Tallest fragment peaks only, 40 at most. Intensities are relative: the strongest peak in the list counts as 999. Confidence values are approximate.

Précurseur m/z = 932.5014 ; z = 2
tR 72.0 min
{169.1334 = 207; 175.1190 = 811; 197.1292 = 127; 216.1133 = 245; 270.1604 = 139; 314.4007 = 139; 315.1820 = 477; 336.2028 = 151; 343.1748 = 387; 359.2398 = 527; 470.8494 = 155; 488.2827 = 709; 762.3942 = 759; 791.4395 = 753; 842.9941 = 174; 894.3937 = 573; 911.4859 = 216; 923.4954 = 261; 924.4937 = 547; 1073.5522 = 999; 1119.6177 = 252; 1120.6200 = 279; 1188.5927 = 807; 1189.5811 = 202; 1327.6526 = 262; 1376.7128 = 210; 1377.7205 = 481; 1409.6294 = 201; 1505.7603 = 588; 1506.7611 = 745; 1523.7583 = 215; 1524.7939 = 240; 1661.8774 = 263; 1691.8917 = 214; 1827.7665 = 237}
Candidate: (pyro)-QLVPVRDQSLQEELAR
Confidence: highly likely, 90%
Mods: cyclisation to pyroglutamate on the N-terminus
Chemical formula: C80H134N24O27
Calculated mass: 1862.9850 Da
Precursor mass error: +1.7 ppm
Bond coverage: 6 of 15
Stretches of unproven order: Q1-R6, Q8-L10, Q11-E12, L14-A15
Identified fragments: 175.1190 y1 | 197.1292 a2 | 359.2398 y3 | 488.2827 y4 | 762.3942 y13-NH3(2+) | 791.4395 b7 | 923.4954 prec-H2O(2+) | 1073.5522 y9 | 1119.6177 b10 | 1120.6200 b10 M+1 | 1188.5927 y10 | 1327.6526 y11-NH3 | 1376.7128 b12 | 1505.7603 b13 | 1506.7611 b13 M+1

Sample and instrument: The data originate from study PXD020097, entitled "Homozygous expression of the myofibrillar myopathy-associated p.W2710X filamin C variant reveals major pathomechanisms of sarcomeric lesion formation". The sample was obtained from Mus musculus. The sample: material: soleus muscle fiber sarcoplasm, laser-microdissected; extract: tryptic digest. The proteins had been digested by trypsin. What were the spectra measured on? Q Exactive.